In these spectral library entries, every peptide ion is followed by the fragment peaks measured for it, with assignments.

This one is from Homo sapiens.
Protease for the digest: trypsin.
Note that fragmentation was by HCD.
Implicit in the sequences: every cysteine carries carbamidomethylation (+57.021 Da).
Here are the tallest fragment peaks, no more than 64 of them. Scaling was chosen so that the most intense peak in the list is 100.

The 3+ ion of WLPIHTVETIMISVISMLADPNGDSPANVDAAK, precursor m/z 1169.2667
104.053=12 [M immonium] 110.072=10 [H immonium]
120.081=28 129.102=19 [y1-H2O]
130.086=14 [y1-NH3] 136.076=18
147.113=26 [y1] 159.092=20 [W immonium]
175.119=12 201.123=9 [y2-NH3]
217.136=11 [internal IM-CO] 218.150=17 [y2]
227.103=13 244.110=17
245.131=15 [internal IM] 272.175=13 [a2]
282.182=10 289.186=15 [y3]
314.151=16 [internal MIS-H2O] 332.163=11 [internal MIS]
357.191=14 384.151=9 [internal DPNG]
404.214=45 [y4] 419.240=10
503.285=14 [y5] 595.830=13 [b10^2+]
617.325=17 [y6] 628.297=33 [y13^2+]
635.318=9 661.353=21 [b11^2+]
677.365=12 [internal PIHTVE] 695.865=9
717.908=14 718.400=12
752.408=48 [b13-H2O^2+] 761.407=17 [b13^2+]
785.413=48 [y8] 793.441=9
801.941=20 [b14-H2O^2+] 802.444=26 [b14-H2O^2+ isotope]
845.457=11 872.447=34 [y9]
873.463=22 901.990=11 [b16-H2O^2+]
976.524=14 [b8] 987.467=10 [y10]
1044.485=17 [y11] 1045.505=11
1059.576=13 [b9-H2O] 1077.571=12 [b9]
1135.620=9 1147.636=11
1158.537=10 [y12] 1172.649=14 [b10-H2O]
1183.613=10 1190.658=23 [b10]
1238.574=13 [y13-NH3] 1255.593=100 [y13]
1321.702=17 [b11] 1370.619=32 [y14]
1433.855=14 1434.801=24 [b12]
1435.787=19 1441.660=27 [y15]
Conf.: 99%

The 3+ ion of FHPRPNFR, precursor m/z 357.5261
110.072=15 [H immonium] 113.071=1
115.086=1 120.081=10 [F immonium]
129.102=10 158.092=1 [y1-NH3]
166.061=10 175.119=8 [y1]
185.103=2 194.129=2
195.113=1 200.140=5
212.119=8 213.185=1
237.135=2 254.161=6 [internal PR]
257.140=10 [a2] 268.108=13
285.135=21 [b2] 287.007=4
307.667=2 308.503=9 [y7^3+]
345.196=2 [y5^2+] 364.201=1
371.714=4 385.209=7 [y6-NH3^2+]
393.722=100 [y6^2+] 433.247=2
453.741=1 [y7-NH3^2+] 462.251=10 [y7^2+]
465.260=1 [internal PRPN] 476.768=1
485.275=4 516.257=2 [y4-NH3]
517.271=1 533.283=16 [y4]
584.332=3 612.324=2 [internal PRPNF]
614.325=23 629.353=1
630.337=3 672.362=1 [y5-NH3]
742.420=4
Conf.: 99%

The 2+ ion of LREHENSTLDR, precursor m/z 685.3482
110.072=11 [H immonium] 112.087=8 [R-NH3 immonium]
115.087=4 116.071=3
129.103=19 130.086=2
147.113=7 158.092=6 [y1-NH3]
171.397=2 175.119=100 [y1]
204.135=3 249.098=2 [internal EH-H2O]
253.166=18 [b2-NH3] 267.108=3 [internal EH]
270.193=9 [b2] 272.171=3
273.119=6 [y2-NH3] 310.177=3
359.029=2 382.211=2 [b3-NH3]
399.239=3 [b3] 403.231=3 [y3]
466.723=4 475.231=4 [b8-H2O^2+]
513.231=2 530.328=9
536.291=4 [b4] 540.779=2 [b9^2+]
550.752=2 [y9^2+] 556.285=12
579.289=7 591.320=3
598.292=7 [b10^2+] 598.785=3
620.288=16 [y10-NH3^2+] 621.341=18
622.292=53 627.417=3
644.349=7 644.599=3
650.309=7 655.328=10
663.332=9 665.336=11 [b5]
667.342=3 667.824=7
668.323=16 670.333=3
676.339=26 [parent-H2O^2+] 676.833=79 [parent-NH3^2+]
705.355=16 [y6] 779.385=4 [b6]
834.395=11 [y7] 949.439=2 [b8-H2O]
971.454=13 [y8] 972.444=3
1080.542=3 [b9] 1082.480=4 [y9-H2O]
1100.493=17 [y9] 1109.508=3
1178.556=3 [b10-NH3] 1195.570=66 [b10]
1197.569=7 1213.584=6
Conf.: 99%

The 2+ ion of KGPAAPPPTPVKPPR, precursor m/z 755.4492
129.102=16 136.076=14
147.113=11 155.082=3 [internal GP]
155.118=3 169.097=4 [b2-NH3]
175.119=4 [y1] 181.133=4
219.149=5 226.118=10 [internal GPA]
240.134=13 [internal PAA] 249.159=14
257.161=4 258.145=6
269.160=7 276.155=5
277.154=17 278.153=19
283.176=4 [b3] 297.155=24 [internal GPAA]
309.191=5 323.207=5 [internal KPP]
326.219=3 [a4] 332.127=4
337.187=4 [b4-NH3] 347.192=9
354.213=4 [b4] 369.224=9 [y3]
378.129=3 393.179=7
394.184=7 397.255=17 [a5]
407.240=4 [b5-H2O] 408.198=3
408.223=3 [b5-NH3] 409.198=6
425.250=33 [b5] 446.274=3 [y8^2+]
478.200=4 478.232=6
479.236=9 488.290=3
494.307=4 [a6] 494.799=20 [y9^2+]
497.318=3 [y4] 508.207=11
509.210=17 510.206=3
522.304=6 [b6] 543.326=22 [y10^2+]
620.372=3 [internal PPTPVK] 656.278=9
693.441=6 [y6] 717.430=4
819.449=3 891.537=10 [y8]
988.593=21 [y9] 1068.620=4 [y10-NH3]
1085.645=100 [y10] 1085.791=3
1156.683=9 [y11] 1227.723=3 [y12]
1233.586=3 1381.791=6 [y14]
Conf.: 99%